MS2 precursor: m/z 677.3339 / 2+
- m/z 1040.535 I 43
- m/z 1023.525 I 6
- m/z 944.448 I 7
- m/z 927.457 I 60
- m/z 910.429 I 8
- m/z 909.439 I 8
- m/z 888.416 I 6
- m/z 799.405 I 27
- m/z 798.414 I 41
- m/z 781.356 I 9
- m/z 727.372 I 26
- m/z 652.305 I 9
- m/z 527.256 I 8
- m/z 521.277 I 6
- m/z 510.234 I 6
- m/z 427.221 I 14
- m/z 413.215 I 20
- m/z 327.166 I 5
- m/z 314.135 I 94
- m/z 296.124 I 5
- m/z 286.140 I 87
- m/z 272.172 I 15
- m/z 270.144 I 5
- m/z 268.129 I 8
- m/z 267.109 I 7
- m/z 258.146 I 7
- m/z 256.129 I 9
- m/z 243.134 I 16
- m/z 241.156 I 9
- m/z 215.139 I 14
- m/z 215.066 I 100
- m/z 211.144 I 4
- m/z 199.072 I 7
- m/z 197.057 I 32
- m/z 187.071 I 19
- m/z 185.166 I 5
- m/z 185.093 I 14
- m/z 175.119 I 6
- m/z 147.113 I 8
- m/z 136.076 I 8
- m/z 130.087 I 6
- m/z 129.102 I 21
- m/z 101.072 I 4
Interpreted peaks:
m/z 147.113: y1
m/z 413.215: y3
m/z 527.256: y4
m/z 727.372: y6
m/z 798.414: y7
m/z 927.457: y8
m/z 1040.535: y9
m/z 215.066: b2
m/z 314.135: b3
m/z 427.221: b4
m/z 129.102: y1-H2O
m/z 130.087: y1-NH3
m/z 258.146: y2-H2O
m/z 510.234: y4-NH3
m/z 909.439: y8-H2O
m/z 910.429: y8-NH3
m/z 1023.525: y9-NH3
m/z 197.057: b2-H2O
m/z 296.124: b3-H2O
m/z 187.071: a2
m/z 286.140: a3
m/z 215.139: internal-IE-CO
m/z 243.134: internal-IE
m/z 267.109: internal-HE
Candidates:
* [Acetyl]-DGVIEASINHEK (0.85)
Modified residues: acetylation on the N-terminus; Formula: C57H92N16O22; Error: -2.9 ppm; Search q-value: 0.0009; Protein's organism: Homo sapiens

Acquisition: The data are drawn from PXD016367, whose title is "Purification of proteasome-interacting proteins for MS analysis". The sample originates from Homo sapiens. Sample details: strain: HCT116; material: cells; genotype: PSMD6-EGFP-3xFLAG knock-in (homozygous); treatment: formaldehyde cross-linking 0.2%; extract: anti-FLAG pull-down, FLAG peptide elution. Peptides were generated by digestion with trypsin. Which instrument and fragmentation? Q Exactive and HCD.